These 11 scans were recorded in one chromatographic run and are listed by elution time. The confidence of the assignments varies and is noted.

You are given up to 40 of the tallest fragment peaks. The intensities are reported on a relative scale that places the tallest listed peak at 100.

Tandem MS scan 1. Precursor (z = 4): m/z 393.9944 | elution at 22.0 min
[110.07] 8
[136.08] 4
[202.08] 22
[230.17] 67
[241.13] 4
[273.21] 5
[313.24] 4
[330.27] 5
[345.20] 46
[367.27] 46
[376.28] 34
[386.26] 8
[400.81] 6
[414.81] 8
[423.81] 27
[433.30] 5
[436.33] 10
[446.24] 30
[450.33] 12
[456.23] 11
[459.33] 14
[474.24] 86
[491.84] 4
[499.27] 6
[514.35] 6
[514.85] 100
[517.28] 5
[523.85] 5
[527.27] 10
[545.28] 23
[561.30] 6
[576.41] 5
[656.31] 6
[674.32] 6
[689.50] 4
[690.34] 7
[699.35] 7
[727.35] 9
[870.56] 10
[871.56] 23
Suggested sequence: [TMT6plex]-DEAE[Dehydrated]ALK[TMT6plex]K[TMT6plex] (prob. 85%)
Elemental formula: C62[13C]12H124N13[15N]3O20; Mass error: -0.4 ppm; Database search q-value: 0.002
Ions assigned:
[110.07] 8 none
[136.08] 4 none
[202.08] 22 none
[230.17] 67 cleaved tag
[241.13] 4 none
[273.21] 5 none
[313.24] 4 none
[330.27] 5 none
[345.20] 46 b1
[367.27] 46 y2(2+)
[376.28] 34 y1
[386.26] 8 none
[400.81] 6 none
[414.81] 8 none
[423.81] 27 y3(2+)
[433.30] 5 none
[436.33] 10 none
[446.24] 30 a2
[450.33] 12 none
[456.23] 11 b2-H2O
[459.33] 14 y4(2+)
[474.24] 86 b2
[491.84] 4 none
[499.27] 6 none
[514.35] 6 none
[514.85] 100 y5(2+)
[517.28] 5 a3
[523.85] 5 none
[527.27] 10 b3-H2O
[545.28] 23 b3
[561.30] 6 none
[576.41] 5 none
[656.31] 6 b4
[674.32] 6 none
[689.50] 4 none
[690.34] 7 none
[699.35] 7 a5
[727.35] 9 b5
[870.56] 10 none
[871.56] 23 none

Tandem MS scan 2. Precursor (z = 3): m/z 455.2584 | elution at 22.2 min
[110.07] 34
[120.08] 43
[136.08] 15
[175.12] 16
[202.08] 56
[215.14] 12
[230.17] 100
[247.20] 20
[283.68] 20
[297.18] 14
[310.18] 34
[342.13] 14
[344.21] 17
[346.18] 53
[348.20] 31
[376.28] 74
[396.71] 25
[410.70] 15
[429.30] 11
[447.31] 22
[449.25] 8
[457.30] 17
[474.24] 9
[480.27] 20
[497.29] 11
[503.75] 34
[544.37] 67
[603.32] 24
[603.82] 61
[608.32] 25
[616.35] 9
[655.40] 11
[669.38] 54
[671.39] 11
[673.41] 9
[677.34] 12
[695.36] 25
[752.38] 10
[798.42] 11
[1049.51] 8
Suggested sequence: unknown

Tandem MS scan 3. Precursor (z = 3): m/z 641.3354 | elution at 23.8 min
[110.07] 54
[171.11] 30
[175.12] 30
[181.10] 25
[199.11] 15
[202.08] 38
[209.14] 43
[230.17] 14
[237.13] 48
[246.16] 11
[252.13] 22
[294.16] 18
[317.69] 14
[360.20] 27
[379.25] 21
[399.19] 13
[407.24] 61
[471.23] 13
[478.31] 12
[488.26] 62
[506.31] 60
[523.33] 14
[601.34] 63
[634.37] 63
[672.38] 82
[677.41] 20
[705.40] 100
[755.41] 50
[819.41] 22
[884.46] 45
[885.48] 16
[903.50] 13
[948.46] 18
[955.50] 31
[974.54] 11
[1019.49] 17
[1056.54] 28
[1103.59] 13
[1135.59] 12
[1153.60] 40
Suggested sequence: HVGIVQAPTAEM[Oxidation]ALQNAR (prob. 99%)
Elemental formula: C81H136N26O26S; Mass error: +0.2 ppm; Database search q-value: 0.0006
Ions assigned:
[110.07] 54 imm(H)
[171.11] 30 int(GI)
[175.12] 30 y1
[181.10] 25 int(PT-H2O)
[199.11] 15 int(PT)
[202.08] 38 none
[209.14] 43 a2
[230.17] 14 none
[237.13] 48 b2
[246.16] 11 y2
[252.13] 22 none
[294.16] 18 b3
[317.69] 14 b6(2+)
[360.20] 27 y3
[379.25] 21 a4
[399.19] 13 int(PTAE)
[407.24] 61 b4
[471.23] 13 y4-NH3
[478.31] 12 a5
[488.26] 62 y4
[506.31] 60 b5
[523.33] 14 none
[601.34] 63 y5
[634.37] 63 b6
[672.38] 82 y6
[677.41] 20 a7
[705.40] 100 b7
[755.41] 50 y7-CH4SO
[819.41] 22 y7
[884.46] 45 y17-NH3(2+)
[885.48] 16 b9-H2O
[903.50] 13 b9
[948.46] 18 y8
[955.50] 31 y9-CH4SO
[974.54] 11 b10
[1019.49] 17 y9
[1056.54] 28 y10-CH4SO
[1103.59] 13 b11
[1135.59] 12 none
[1153.60] 40 y11-CH4SO

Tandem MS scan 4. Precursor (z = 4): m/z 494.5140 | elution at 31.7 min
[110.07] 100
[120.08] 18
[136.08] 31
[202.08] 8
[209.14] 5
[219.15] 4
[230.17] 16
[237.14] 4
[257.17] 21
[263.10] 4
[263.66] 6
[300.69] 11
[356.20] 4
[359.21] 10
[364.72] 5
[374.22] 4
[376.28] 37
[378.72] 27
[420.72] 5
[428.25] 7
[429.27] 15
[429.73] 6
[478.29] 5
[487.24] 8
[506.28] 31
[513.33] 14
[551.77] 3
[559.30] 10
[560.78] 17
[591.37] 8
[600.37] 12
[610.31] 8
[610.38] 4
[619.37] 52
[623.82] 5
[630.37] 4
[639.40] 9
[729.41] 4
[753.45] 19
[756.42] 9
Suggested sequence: [TMT6plex]-EFIHVFDEESHK[TMT6plex] (prob. 99%)
Elemental formula: C85[13C]8H137N19[15N]2O26; Mass error: +0.8 ppm; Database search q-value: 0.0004
Ions assigned:
[110.07] 100 imm(H)
[120.08] 18 imm(F)
[136.08] 31 none
[202.08] 8 none
[209.14] 5 int(HV-CO)
[219.15] 4 none
[230.17] 16 cleaved tag
[237.14] 4 int(HV)
[257.17] 21 y2(2+)
[263.10] 4 int(FD)
[263.66] 6 none
[300.69] 11 y3(2+)
[356.20] 4 y4-H2O(2+)
[359.21] 10 b1
[364.72] 5 none
[374.22] 4 none
[376.28] 37 y1
[378.72] 27 b4(2+)
[420.72] 5 y5-H2O(2+)
[428.25] 7 b5(2+)
[429.27] 15 none
[429.73] 6 y5(2+)
[478.29] 5 a2
[487.24] 8 y6(2+)
[506.28] 31 b2
[513.33] 14 y2
[551.77] 3 y7-H2O(2+)
[559.30] 10 b7(2+)
[560.78] 17 y7(2+)
[591.37] 8 a3
[600.37] 12 y3
[610.31] 8 y8(2+)
[610.38] 4 none
[619.37] 52 b3
[623.82] 5 b8(2+)
[630.37] 4 none
[639.40] 9 none
[729.41] 4 y4
[753.45] 19 none
[756.42] 9 b4

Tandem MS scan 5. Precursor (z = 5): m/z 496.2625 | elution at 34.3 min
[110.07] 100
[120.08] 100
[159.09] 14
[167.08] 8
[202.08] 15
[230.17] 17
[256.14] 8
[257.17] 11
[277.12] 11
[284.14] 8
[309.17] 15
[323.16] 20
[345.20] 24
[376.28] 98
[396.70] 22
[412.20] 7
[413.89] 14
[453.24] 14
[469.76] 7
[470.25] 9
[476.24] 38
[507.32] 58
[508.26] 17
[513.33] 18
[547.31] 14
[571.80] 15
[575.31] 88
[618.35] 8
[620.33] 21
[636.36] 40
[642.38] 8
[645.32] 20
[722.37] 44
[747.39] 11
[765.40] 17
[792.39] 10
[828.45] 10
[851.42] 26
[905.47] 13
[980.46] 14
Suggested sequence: [TMT6plex]-DYHFIPVHPWQWEHK[TMT6plex] (prob. 99%)
Elemental formula: C115[13C]8H167N27[15N]2O26; Mass error: -3.4 ppm; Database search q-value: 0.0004
Ions assigned:
[110.07] 100 imm(H)
[120.08] 100 imm(F)
[159.09] 14 imm(W)
[167.08] 8 none
[202.08] 15 none
[230.17] 17 cleaved tag
[256.14] 8 int(PW-CO)
[257.17] 11 y2(2+)
[277.12] 11 none
[284.14] 8 int(PW)
[309.17] 15 none
[323.16] 20 b3(2+)
[345.20] 24 b1
[376.28] 98 y1
[396.70] 22 b4(2+)
[412.20] 7 int(PWQ)
[413.89] 14 y7(3+)
[453.24] 14 b5(2+)
[469.76] 7 y5-H2O(2+)
[470.25] 9 y5-NH3(2+)
[476.24] 38 none
[507.32] 58 none
[508.26] 17 b2
[513.33] 18 y2
[547.31] 14 none
[571.80] 15 y6(2+)
[575.31] 88 none
[618.35] 8 none
[620.33] 21 y7(2+)
[636.36] 40 none
[642.38] 8 y3
[645.32] 20 b3
[722.37] 44 none
[747.39] 11 none
[765.40] 17 none
[792.39] 10 b4
[828.45] 10 y4
[851.42] 26 none
[905.47] 13 b5
[980.46] 14 none

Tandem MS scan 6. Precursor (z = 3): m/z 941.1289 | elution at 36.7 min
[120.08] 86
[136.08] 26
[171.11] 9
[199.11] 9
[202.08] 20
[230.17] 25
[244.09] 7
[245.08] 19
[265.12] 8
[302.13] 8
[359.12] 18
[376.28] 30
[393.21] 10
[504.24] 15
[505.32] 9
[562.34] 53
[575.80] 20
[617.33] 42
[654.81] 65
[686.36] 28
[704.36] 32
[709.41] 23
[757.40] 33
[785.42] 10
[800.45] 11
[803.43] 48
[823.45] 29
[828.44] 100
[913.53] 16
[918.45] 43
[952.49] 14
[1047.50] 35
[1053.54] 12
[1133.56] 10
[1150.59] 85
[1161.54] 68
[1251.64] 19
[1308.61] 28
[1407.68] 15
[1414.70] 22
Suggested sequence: [TMT6plex]-NC[Carbamidomethyl]IAVDENFVYTPN[Deamidated]ENFGEK[TMT6plex] at M+2 (prob. 40%); else [TMT6plex]-NC[Carbamidomethyl]IAVDEN[Deamidated]FVYTPNENFGEK[TMT6plex] at M+2 (prob. 35%); else [TMT6plex]-NC[Carbamidomethyl]IAVDENFVYTPNENFGEK[TMT6plex] at M+3 (prob. 15%)
Either deamidation, or the instrument picked a heavier isotope.
Ions assigned for the first candidate:
[120.08] 86 imm(F)
[136.08] 26 imm(Y)
[171.11] 9 none
[199.11] 9 none
[202.08] 20 none
[230.17] 25 cleaved tag
[244.09] 7 none
[245.08] 19 none
[265.12] 8 none
[302.13] 8 none
[359.12] 18 int(DEN)
[376.28] 30 y1
[393.21] 10 none
[504.24] 15 b2
[505.32] 9 y2
[562.34] 53 y3
[575.80] 20 none
[617.33] 42 b3
[654.81] 65 none
[686.36] 28 none
[704.36] 32 none
[709.41] 23 y4
[757.40] 33 none
[785.42] 10 none
[800.45] 11 none
[803.43] 48 none
[823.45] 29 y5
[828.44] 100 none
[913.53] 16 none
[918.45] 43 none
[952.49] 14 y6
[1047.50] 35 none
[1053.54] 12 none
[1133.56] 10 none
[1150.59] 85 none
[1161.54] 68 none
[1251.64] 19 none
[1308.61] 28 none
[1407.68] 15 none
[1414.70] 22 none

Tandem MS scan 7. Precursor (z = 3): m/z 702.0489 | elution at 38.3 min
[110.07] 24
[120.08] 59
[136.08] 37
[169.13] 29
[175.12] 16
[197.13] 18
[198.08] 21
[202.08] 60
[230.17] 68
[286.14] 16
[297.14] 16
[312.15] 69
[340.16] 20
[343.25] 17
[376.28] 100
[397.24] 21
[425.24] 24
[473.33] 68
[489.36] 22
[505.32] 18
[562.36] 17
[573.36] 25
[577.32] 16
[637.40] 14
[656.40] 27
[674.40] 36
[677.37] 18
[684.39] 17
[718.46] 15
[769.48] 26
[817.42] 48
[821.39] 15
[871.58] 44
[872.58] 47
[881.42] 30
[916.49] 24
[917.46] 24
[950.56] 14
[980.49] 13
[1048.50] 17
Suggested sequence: [TMT6plex]-INAQILEESGEEWK[TMT6plex] (prob. 70%)
Ions assigned:
[110.07] 24 none
[120.08] 59 none
[136.08] 37 none
[169.13] 29 none
[175.12] 16 none
[197.13] 18 none
[198.08] 21 none
[202.08] 60 none
[230.17] 68 cleaved tag
[286.14] 16 none
[297.14] 16 none
[312.15] 69 none
[340.16] 20 none
[343.25] 17 b1
[376.28] 100 y1
[397.24] 21 none
[425.24] 24 none
[473.33] 68 none
[489.36] 22 none
[505.32] 18 none
[562.36] 17 y2
[573.36] 25 none
[577.32] 16 none
[637.40] 14 none
[656.40] 27 b4
[674.40] 36 none
[677.37] 18 none
[684.39] 17 none
[718.46] 15 none
[769.48] 26 b5
[817.42] 48 none
[821.39] 15 none
[871.58] 44 none
[872.58] 47 none
[881.42] 30 none
[916.49] 24 none
[917.46] 24 none
[950.56] 14 none
[980.49] 13 none
[1048.50] 17 none

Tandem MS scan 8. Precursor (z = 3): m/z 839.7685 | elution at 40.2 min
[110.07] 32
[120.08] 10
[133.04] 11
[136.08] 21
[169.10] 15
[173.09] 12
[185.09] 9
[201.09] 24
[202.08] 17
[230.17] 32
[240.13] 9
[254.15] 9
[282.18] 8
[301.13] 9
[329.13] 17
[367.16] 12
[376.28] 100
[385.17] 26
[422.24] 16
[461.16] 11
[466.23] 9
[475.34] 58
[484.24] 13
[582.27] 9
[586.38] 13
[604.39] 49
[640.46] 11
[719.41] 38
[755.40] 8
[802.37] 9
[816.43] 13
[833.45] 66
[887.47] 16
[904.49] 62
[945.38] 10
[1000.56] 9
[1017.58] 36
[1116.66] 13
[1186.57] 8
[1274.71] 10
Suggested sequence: AETTVNWC[Carbamidomethyl]PALGTVLANDEVK[TMT6plex] (prob. 99%)
Elemental formula: C107[13C]4H178N27[15N]O36S; Mass error: +2.1 ppm; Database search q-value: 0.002
Ions assigned:
[110.07] 32 none
[120.08] 10 none
[133.04] 11 imm(C(cam))
[136.08] 21 none
[169.10] 15 int(PA)
[173.09] 12 a2
[185.09] 9 none
[201.09] 24 b2
[202.08] 17 none
[230.17] 32 cleaved tag
[240.13] 9 none
[254.15] 9 none
[282.18] 8 int(PAL)
[301.13] 9 int(NW)
[329.13] 17 int(C[Carbamidomethyl]PA)
[367.16] 12 none
[376.28] 100 y1
[385.17] 26 b4-H2O
[422.24] 16 none
[461.16] 11 int(NWC[Carbamidomethyl])
[466.23] 9 none
[475.34] 58 y2
[484.24] 13 b5-H2O
[582.27] 9 none
[586.38] 13 y3-H2O
[604.39] 49 y3
[640.46] 11 none
[719.41] 38 y4
[755.40] 8 none
[802.37] 9 b7
[816.43] 13 y5-NH3
[833.45] 66 y5
[887.47] 16 y6-NH3
[904.49] 62 y6
[945.38] 10 b8-NH3
[1000.56] 9 y7-NH3
[1017.58] 36 y7
[1116.66] 13 none
[1186.57] 8 none
[1274.71] 10 y10

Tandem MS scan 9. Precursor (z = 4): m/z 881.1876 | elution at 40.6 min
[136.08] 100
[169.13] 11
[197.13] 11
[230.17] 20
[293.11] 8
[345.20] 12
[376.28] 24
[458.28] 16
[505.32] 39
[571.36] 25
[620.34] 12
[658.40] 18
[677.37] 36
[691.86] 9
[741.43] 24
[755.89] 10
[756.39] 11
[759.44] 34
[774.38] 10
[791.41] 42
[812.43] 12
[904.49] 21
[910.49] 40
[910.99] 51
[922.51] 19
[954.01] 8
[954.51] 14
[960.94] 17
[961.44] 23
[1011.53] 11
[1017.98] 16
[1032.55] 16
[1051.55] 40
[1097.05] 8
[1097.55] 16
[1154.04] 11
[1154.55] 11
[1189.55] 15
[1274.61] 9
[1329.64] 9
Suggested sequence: no confident match

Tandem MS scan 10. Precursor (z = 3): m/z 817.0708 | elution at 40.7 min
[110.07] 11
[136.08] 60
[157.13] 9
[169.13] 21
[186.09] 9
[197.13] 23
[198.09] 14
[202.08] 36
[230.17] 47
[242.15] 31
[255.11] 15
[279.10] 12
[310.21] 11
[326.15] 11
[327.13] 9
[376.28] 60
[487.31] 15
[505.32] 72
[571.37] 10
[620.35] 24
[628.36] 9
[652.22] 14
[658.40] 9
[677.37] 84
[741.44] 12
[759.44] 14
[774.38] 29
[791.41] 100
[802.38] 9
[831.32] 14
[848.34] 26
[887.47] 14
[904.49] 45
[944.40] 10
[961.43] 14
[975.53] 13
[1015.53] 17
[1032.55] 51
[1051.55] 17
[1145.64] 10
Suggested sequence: [TMT6plex]-DTSM[Oxidation]WAIFSQMIDGNEK[TMT6plex] at M+2 (prob. 45%)
Ions assigned:
[110.07] 11 none
[136.08] 60 none
[157.13] 9 none
[169.13] 21 none
[186.09] 9 none
[197.13] 23 none
[198.09] 14 none
[202.08] 36 none
[230.17] 47 cleaved tag
[242.15] 31 none
[255.11] 15 none
[279.10] 12 none
[310.21] 11 none
[326.15] 11 none
[327.13] 9 none
[376.28] 60 y1
[487.31] 15 y2-H2O
[505.32] 72 y2
[571.37] 10 none
[620.35] 24 none
[628.36] 9 none
[652.22] 14 none
[658.40] 9 none
[677.37] 84 none
[741.44] 12 none
[759.44] 14 none
[774.38] 29 y5-NH3
[791.41] 100 y5
[802.38] 9 none
[831.32] 14 none
[848.34] 26 none
[887.47] 14 y6-NH3
[904.49] 45 y6
[944.40] 10 none
[961.43] 14 none
[975.53] 13 none
[1015.53] 17 none
[1032.55] 51 none
[1051.55] 17 none
[1145.64] 10 none

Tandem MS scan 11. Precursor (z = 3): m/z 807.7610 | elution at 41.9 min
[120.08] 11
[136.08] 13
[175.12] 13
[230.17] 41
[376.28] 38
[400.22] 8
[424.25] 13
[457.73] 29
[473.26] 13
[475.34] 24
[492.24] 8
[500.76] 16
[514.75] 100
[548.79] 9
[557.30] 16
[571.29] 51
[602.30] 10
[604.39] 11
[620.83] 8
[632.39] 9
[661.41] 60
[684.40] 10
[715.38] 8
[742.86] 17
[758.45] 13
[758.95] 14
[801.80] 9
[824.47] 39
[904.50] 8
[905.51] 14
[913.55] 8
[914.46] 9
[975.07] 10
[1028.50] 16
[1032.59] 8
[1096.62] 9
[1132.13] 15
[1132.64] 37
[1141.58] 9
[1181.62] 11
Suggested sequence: no peptide assigned

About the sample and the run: Origin (species): Chryseobacterium sp. P567. A doxycycline-degrading bacterium, Chryseobacterium sp. WX1, was studied to understand the molecular basis of doxycycline degradation. Cells were grown in triplicate in degradation medium with or without doxycycline (50 mg/L) for 24 h, and proteomes were compared by TMT-labelled quantitative proteomics, with the pooled TMT sample fractionated into 14 runs. The sample: strain: WX1; material: cells; time: 24 h; medium: doxycycline degradation medium. Enzyme: trypsin. For these measurements the instrument was Orbitrap Exploris 480 and fragmentation was done by HCD.